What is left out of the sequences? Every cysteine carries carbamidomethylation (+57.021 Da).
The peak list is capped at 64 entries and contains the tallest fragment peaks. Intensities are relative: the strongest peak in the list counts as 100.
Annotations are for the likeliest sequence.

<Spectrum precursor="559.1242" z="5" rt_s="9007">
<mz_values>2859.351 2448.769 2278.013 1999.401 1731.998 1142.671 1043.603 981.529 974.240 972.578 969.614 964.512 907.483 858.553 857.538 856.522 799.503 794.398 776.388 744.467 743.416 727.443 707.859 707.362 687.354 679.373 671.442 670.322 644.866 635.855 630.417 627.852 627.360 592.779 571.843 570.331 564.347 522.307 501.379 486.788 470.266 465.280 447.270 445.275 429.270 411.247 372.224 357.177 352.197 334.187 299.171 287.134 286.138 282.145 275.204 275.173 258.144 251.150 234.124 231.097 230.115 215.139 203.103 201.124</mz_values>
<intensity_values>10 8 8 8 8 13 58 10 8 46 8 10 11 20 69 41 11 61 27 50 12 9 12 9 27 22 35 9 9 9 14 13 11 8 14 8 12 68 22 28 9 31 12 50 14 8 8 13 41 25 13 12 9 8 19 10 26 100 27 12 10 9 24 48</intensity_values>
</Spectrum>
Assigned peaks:
275.204	y2+ +KK
501.379	y4+ +LL
630.417	y5+ +E
744.467	y6+ +N
857.538	y7+ +L
429.270	y7++
972.578	y8+ +D
486.788	y8++
1043.603	y9+ +A
522.307	y9++
1142.671	y10+ +V
571.843	y10++
743.416	y13++ +LTE
251.150	b2+ +LH
352.197	b3+ +T
465.280	b4+ +I
564.347	b5+ +V
679.373	b6+ +D
794.398	b7+ +D
907.483	b8+ +I
964.512	b9+ +G
727.443	y6-NH3+
627.360	y11-H2O++
627.852	y11-NH3++
334.187	b3-H2O+
447.270	b4-H2O+
776.388	b7-H2O+
644.866	b12-H2O++
203.103	internal-TE-CO
215.139	internal-TI
231.097	internal-TE
286.138	internal-DIG
357.177	internal-LNE
Call: LHTIVDDIGKLTLTEVADLNELLKK
Assignment confidence: 0.99
Molecular formula: C125H215N31O40 | Theoretical neutral mass: 2790.5743 Da | Share of listed intensity explained: 65% | Stretches of unproven order: L1-H2, K10-T12, L13-E15
Probably mixed in: TQGIFGTIGQLLGLQK (3+), giving b2+ 230.115, b3+ 287.134, y4+ 445.275, y6+ 671.442, y7+ 799.503, y8+ 856.522

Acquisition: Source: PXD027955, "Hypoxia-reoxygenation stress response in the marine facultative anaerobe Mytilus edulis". In terms of species, the sample is from Mytilus edulis. Digestive gland mitochondria; Pro-Q Diamond phosphoprotein enrichment; short SDS-PAGE, in-gel reduction, alkylation, trypsin digestion, StageTip cleanup; nano-LC reversed phase ESI-MS/MS on Q Exactive Plus, label-free. Sample details: material: digestive gland mitochondria; extract: phosphoprotein enrichment; treatment: hypoxia-reoxygenation (10 min anoxia, 15 min reoxygenation). The protease here was trypsin.